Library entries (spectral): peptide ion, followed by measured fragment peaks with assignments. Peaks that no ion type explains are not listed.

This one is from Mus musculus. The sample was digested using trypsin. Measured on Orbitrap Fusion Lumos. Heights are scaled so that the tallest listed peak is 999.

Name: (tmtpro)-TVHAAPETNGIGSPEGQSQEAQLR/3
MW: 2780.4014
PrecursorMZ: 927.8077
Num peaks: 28
110.0712 207 immonium H
175.1189 165 y1
199.1077 139 PE-28 internal
227.1026 153 PE internal
305.2140 56 cleaved tag
310.1398 75 PET-18 internal
328.1508 115 PET internal
406.2624 173 b1
477.3363 81 a2
487.2986 147 y4
499.2148 151 PETNG internal
505.3308 437 b2
614.3953 144 a3
642.3900 822 b3
685.4317 73 a4
713.4275 834 b4
756.4702 81 a5
784.4641 999 b5
831.4318 223 y7
1010.5603 82 b7
1016.5109 356 y9
1145.5552 98 y10
1242.6089 617 y11
1282.6731 337 b10
1329.6432 117 y12
1368.6445 75 y13-18
1386.6622 376 y13
1499.7511 66 y14
Estimated confidence: 99%

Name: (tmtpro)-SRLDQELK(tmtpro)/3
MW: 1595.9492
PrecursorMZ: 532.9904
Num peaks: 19
305.2137 126 cleaved tag
451.3191 367 y1
531.3206 111 b2-17
548.3470 89 b2
564.4034 245 y2
644.4044 105 b3-17
693.4454 90 y3
759.4306 141 b4-17
776.4577 999 b4
803.4925 42 y4-18
804.4797 103 y4-17
821.5035 224 y4
887.4901 51 b5-17
904.5159 45 b5
1005.5628 122 a6
1016.5298 67 b6-17
1033.5575 262 b6
1118.6448 85 a7
1146.6420 165 b7
Estimated confidence: 99%

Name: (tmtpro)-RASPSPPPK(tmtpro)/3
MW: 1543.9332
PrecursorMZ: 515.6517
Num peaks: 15
305.2139 358 cleaved tag
310.1946 141 b3(2+)
371.7424 220 y4(2+)
402.2387 232 b5(2+)
441.7599 158 b6-18(2+)
450.7647 222 b6(2+)
451.3197 613 y1
548.3723 957 y2
602.3579 180 b3-17
645.4248 451 y3
742.4764 232 y4
775.4741 258 a5
786.4414 245 b5-17
803.4682 415 b5
997.5781 999 b7
Estimated confidence: 99%

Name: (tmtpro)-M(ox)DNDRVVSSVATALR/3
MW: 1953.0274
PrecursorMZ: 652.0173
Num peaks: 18
175.1187 821 y1
271.1764 138 y2-17
305.2138 193 cleaved tag
503.2783 331 b2-64
531.3246 148 y5
717.4251 170 y7
732.3487 202 b4-64
804.4570 512 y8
888.4493 175 b5-64
903.5254 448 y9
1002.5947 406 y10
1158.6948 917 y11
1359.7191 157 b10-64
1387.7648 999 y13
1430.7545 147 b11-64
1502.7938 204 y14
1531.8059 146 b12-64
1602.8397 234 b13-64
Estimated confidence: 99%

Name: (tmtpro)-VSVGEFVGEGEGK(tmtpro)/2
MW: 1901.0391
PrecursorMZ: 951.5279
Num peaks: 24
305.2140 620 cleaved tag
376.2878 437 a1
404.2825 834 b1
451.3213 415 y1
491.3148 477 b2
508.3418 690 y2
562.3856 141 a3
590.3842 315 b3
637.3837 142 y3
647.4021 183 b4
694.4053 621 y4
748.4515 170 a5
776.4492 330 b5
823.4412 125 y5
880.4699 999 y6
895.5238 284 a6
923.5137 627 b6
979.5358 201 y7
1022.5850 558 b7
1126.6042 304 y8
1208.6438 217 b9
1312.6709 393 y10
1394.7083 171 b11
1498.7758 192 y12
Estimated confidence: 99%